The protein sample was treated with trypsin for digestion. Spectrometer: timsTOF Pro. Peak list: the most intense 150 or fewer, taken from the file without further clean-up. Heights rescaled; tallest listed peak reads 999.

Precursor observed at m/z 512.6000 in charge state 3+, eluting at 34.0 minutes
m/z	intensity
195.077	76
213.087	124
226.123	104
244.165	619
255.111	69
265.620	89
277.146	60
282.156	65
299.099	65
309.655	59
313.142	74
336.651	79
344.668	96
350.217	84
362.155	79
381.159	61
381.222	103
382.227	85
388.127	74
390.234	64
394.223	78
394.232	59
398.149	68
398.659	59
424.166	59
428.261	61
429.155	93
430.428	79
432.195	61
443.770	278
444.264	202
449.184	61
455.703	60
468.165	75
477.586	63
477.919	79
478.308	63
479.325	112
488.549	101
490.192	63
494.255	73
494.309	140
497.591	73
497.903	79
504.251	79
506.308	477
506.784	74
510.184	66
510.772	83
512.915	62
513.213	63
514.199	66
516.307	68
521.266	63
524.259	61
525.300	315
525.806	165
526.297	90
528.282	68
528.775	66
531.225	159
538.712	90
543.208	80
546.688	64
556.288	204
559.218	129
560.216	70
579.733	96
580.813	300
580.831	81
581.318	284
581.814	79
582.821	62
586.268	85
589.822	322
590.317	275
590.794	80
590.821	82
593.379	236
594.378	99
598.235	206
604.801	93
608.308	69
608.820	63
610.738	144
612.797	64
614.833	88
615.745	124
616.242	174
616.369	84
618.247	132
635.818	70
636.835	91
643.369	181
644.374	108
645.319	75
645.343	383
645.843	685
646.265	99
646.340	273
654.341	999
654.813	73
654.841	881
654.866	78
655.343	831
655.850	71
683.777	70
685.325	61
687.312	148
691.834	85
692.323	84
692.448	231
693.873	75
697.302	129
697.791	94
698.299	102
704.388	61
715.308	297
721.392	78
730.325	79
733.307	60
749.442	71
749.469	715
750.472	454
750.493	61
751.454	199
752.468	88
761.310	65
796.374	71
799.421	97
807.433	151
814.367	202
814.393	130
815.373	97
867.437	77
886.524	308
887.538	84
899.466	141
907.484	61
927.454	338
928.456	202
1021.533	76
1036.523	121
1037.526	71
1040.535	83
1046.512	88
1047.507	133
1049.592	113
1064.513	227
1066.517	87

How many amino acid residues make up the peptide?
13 residues long.

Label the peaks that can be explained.
y2	244.165
y3	381.222
y4	494.309
y5	593.379
y6	692.448
y7	749.469
y8	886.524
y8^2	443.770
y9	1049.592
y9^2	525.300
y10^2	589.822
y11^2	654.341
y10-H2O^2	580.813
y11-H2O^2	645.343
int(VLH)	350.217
int(EEYH)	559.218
y9^2 13C	525.806
y10-H2O^2 13C	581.318
y10-H2O^2 13C2	581.814
y5 13C	594.378
y11^2 13C	654.841
y11^2 13C2	655.343
y11^2 13C3	655.850
y7 13C	750.472

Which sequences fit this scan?
* DLEEYHGVVLHPK (secure)

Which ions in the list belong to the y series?
y2, y3, y4, y5, y6, y7, y8, y9, y10 and y11.

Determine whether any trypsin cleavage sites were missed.
There are none.